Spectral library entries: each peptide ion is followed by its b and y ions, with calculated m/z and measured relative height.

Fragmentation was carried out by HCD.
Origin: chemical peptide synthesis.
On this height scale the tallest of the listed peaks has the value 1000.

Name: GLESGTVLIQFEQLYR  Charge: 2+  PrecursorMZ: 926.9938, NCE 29
(171.113 | 170) b2,(175.119 | 110) y1
(300.155 | 70) b3,(338.182 | 130) y2
(387.187 | 40) b4,(444.209 | 30) b5
(451.266 | 90) y3,(545.257 | 60) b6
(579.325 | 150) y4,(644.325 | 90) b7
(708.367 | 160) y5,(757.409 | 100) b8
(855.436 | 360) y6,(870.493 | 50) b9
(983.495 | 800) y7,(1096.579 | 790) y8
(1209.663 | 1000) y9,(1308.731 | 340) y10
(1409.779 | 120) y11,(1466.800 | 150) y12
(1553.832 | 120) y13,(1682.875 | 20) y14

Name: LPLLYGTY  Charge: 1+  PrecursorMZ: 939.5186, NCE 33
(182.081 | 40) y1,(211.144 | 700) b2
(283.129 | 50) y2,(324.228 | 1000) b3
(340.150 | 30) y3,(437.312 | 230) b4
(503.214 | 20) y4,(600.376 | 40) b5
(616.298 | 20) y5,(657.397 | 20) b6
(826.435 | 40) y7

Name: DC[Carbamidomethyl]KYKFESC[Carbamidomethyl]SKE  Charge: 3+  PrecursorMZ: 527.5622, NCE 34
(148.060 | 1000) y1,(276.065 | 340) b2
(276.155 | 360) y2,(305.629 | 20) y5²⁺
(348.163 | 40) b5²⁺,(363.187 | 260) y3
(404.160 | 90) b3,(421.697 | 130) b6²⁺
(443.684 | 30) y7²⁺,(486.218 | 110) b7²⁺
(507.732 | 140) y8²⁺,(523.218 | 130) y4
(529.734 | 70) b8²⁺,(567.223 | 180) b4
(589.263 | 280) y9²⁺,(609.750 | 30) b9²⁺
(610.250 | 510) y5,(653.311 | 450) y10²⁺
(695.318 | 60) b5,(717.313 | 70) b11²⁺
(733.326 | 110) y11²⁺,(739.293 | 270) y6
(886.361 | 180) y7,(971.429 | 30) b7
(1014.456 | 40) y8,(1058.461 | 30) b8
(1177.519 | 20) y9

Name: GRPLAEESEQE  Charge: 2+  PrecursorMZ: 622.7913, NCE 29
(148.060 | 260) y1,(214.130 | 180) b2
(276.119 | 280) y2,(312.677 | 30) b6²⁺
(377.198 | 40) b7²⁺,(420.714 | 110) b8²⁺
(424.267 | 110) b4,(485.235 | 120) b9²⁺
(492.194 | 30) y4,(495.304 | 200) b5
(549.265 | 90) b10²⁺,(624.346 | 330) b6
(753.389 | 620) b7,(840.421 | 480) b8
(969.464 | 1000) b9,(1031.453 | 50) y9
(1097.522 | 260) b10

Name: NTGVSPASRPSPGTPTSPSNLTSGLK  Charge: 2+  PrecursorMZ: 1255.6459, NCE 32
(216.098 | 500) b2,(273.119 | 500) b3
(317.218 | 500) y3,(372.188 | 250) b4
(404.250 | 1000) y4,(505.298 | 1000) y5
(618.382 | 250) y6,(870.443 | 750) b9
(916.510 | 1000) y9,(1003.542 | 250) y10
(1026.540 | 250) y21²⁺,(1054.528 | 500) b11
(1201.642 | 500) y12,(1309.650 | 750) b14
(1594.782 | 250) b17

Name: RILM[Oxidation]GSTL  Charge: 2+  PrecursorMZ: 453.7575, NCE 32
(132.102 | 680) y1,(233.150 | 570) y2
(265.660 | 350) b4²⁺,(270.192 | 110) b2
(294.170 | 50) b5²⁺,(320.182 | 20) y3
(337.686 | 30) b6²⁺,(383.277 | 600) b3
(530.312 | 380) b4,(587.333 | 1000) b5
(674.365 | 500) b6,(775.413 | 540) b7